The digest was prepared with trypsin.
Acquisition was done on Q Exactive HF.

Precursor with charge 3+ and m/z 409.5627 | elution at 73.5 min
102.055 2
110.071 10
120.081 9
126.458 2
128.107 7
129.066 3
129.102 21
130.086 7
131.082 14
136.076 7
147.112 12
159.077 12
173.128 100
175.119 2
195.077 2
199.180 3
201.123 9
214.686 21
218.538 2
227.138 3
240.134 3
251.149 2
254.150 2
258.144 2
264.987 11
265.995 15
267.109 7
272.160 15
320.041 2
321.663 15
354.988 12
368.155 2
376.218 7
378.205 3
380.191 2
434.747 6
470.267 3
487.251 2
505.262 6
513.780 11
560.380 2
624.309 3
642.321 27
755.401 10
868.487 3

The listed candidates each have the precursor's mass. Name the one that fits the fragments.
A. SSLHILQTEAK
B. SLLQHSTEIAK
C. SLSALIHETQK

Option C: SLSALIHETQK.

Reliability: 0.99
Marked peaks:
ion	m/z
imm(E)	102.055
imm(H)	110.071
y(1)-18	129.102
y(1)-17	130.086
int SA-28	131.082
y(1)	147.112
int SA	159.077
a(2)	173.128
b(2)	201.123
int IH	251.149
int LSA-18	254.150
y(2)-17	258.144
int HE	267.109
int LSA	272.160
y(5)(2+)	321.663
int HET	368.155
y(3)	376.218
y(6)(2+)	378.205
int IHE	380.191
y(7)(2+)	434.747
y(8)(2+)	470.267
y(4)-18	487.251
y(4)	505.262
y(9)(2+)	513.780
y(5)-18	624.309
y(5)	642.321
y(6)	755.401
y(7)	868.487